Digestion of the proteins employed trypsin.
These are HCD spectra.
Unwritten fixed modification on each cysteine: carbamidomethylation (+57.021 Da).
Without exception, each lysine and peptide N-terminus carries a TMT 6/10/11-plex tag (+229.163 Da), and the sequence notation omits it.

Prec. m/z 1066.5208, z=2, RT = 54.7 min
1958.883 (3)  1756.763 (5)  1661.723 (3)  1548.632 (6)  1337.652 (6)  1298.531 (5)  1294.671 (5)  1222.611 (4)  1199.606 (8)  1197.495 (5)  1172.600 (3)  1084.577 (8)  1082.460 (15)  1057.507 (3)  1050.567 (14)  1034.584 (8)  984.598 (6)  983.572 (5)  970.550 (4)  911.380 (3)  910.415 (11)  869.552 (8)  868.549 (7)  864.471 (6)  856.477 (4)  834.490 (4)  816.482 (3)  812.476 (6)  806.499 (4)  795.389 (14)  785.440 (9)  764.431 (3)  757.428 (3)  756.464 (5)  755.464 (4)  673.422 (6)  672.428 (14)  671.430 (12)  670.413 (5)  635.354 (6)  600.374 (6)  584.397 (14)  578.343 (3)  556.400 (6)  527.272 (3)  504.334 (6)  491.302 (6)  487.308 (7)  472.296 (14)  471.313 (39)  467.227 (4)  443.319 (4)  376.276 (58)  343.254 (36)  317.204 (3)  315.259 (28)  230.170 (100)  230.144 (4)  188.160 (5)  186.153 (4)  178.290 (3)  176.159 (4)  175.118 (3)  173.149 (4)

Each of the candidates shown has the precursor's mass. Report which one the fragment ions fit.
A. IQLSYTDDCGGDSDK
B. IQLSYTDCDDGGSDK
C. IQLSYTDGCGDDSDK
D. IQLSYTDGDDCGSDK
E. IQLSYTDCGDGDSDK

Option D.

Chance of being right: 0.90
Peak assignments: 230.170 is tag ion, 376.276 is y1, 471.313 is b2, 343.254 is b1, 315.259 is a1, 1082.460 is y8, 795.389 is y5, 584.397 is b3, 1050.567 is b7, 671.430 is b4, 910.415 is y6, 1337.652 is b10, 1548.632 is y12, 635.354 is y4, 491.302 is y2, 556.400 is a3, 1756.763 is b14, 1197.495 is y9, 1298.531 is y10, 443.319 is a2, 834.490 is b5, 1222.611 is b9, 806.499 is a5, 1057.507 is precursor-H2O^2+, 1661.723 is y13, 578.343 is y3, 816.482 is b5-H2O